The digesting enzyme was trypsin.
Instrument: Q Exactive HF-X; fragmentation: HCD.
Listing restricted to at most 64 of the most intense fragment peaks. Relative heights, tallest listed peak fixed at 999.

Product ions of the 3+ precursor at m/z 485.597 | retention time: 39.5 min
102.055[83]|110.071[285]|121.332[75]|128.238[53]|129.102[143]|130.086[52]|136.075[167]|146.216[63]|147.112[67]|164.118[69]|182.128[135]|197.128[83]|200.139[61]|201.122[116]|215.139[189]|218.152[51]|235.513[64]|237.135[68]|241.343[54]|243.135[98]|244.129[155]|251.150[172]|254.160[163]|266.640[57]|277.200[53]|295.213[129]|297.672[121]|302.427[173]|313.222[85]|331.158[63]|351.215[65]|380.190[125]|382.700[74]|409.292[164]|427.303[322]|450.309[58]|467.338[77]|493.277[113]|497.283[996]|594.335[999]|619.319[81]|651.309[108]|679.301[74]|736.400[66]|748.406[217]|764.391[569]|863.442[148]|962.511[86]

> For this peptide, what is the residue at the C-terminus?
Q, that is, glutamine.

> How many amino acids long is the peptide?
Its length is 13 residues.

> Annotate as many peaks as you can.
244.13 (y2 +PQ), 497.28 (y4 +PR), 594.34 (y5 +P), 297.67 (y5^2), 748.41 (y7 +GP), 863.44 (y8 +D), 962.51 (y9 +V), 243.14 (b2 +LE), 493.28 (b4 +LH), 764.39 (b7 +VDG), 382.70 (b7^2), 215.14 (a2), 736.40 (a7), 237.14 (int HV), 251.15 (int LH), 254.16 (int PR), 351.22 (int PPR), 380.19 (int ELH), 102.06 (Imm-E), 110.07 (Imm-H)

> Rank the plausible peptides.
LELHVDGPPPRPQ
Match probability: 99%

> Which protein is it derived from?
Alpha-1B-glycoprotein (A1BG, P04217), residues 392 to 404.

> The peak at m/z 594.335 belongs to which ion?
m/z 594.335 is identified as y5, representing the last 5 residues (PPRPQ), charge 1+.

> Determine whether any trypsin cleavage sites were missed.
No site was missed.

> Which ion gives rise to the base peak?
Ion y5 is the peak at m/z 594.335: the last 5 residues (PPRPQ), charge 1+.